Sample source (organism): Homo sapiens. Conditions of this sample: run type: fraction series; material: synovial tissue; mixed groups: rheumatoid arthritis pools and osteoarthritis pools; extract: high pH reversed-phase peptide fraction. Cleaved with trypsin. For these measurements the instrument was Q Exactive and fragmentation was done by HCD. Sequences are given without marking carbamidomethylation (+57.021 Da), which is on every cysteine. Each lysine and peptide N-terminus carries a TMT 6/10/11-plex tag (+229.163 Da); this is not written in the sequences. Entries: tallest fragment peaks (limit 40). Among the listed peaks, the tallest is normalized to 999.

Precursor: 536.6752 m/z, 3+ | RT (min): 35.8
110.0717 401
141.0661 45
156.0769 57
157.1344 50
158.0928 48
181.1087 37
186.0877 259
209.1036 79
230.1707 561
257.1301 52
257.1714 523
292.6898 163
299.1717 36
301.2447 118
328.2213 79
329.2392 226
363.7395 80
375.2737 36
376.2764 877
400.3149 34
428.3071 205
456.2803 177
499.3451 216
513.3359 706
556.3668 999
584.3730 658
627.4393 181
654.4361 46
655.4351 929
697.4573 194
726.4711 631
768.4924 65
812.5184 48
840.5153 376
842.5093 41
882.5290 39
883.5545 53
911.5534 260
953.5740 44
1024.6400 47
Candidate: VVAGVANALAHK (99%)
Mass error: +7.0 ppm | Matched intensity: 93% | Cleavages seen: 11 of 11 | Observed mass: 1607.004 Da | Order not fixed by the main ion series: none
Peak annotations: 110.0717 = imm. H, 158.0928 = internal AN-CO, 181.1087 = internal AH-CO, 186.0877 = internal AN, 209.1036 = internal AH, 230.1707 = cleaved tag, 257.1714 = y_2++, 292.6898 = y_3++, 299.1717 = internal NAL, 301.2447 = a_1, 329.2392 = b_1, 376.2764 = y_1, 400.3149 = a_2, 428.3071 = b_2, 499.3451 = b_3, 513.3359 = y_2, 556.3668 = b_4, 584.3730 = y_3, 627.4393 = a_5, 655.4351 = b_5, 697.4573 = y_4, 726.4711 = b_6, 768.4924 = y_5, 812.5184 = a_7, 840.5153 = b_7, 882.5290 = y_6, 883.5545 = a_8, 911.5534 = b_8, 953.5740 = y_7, 1024.6400 = b_9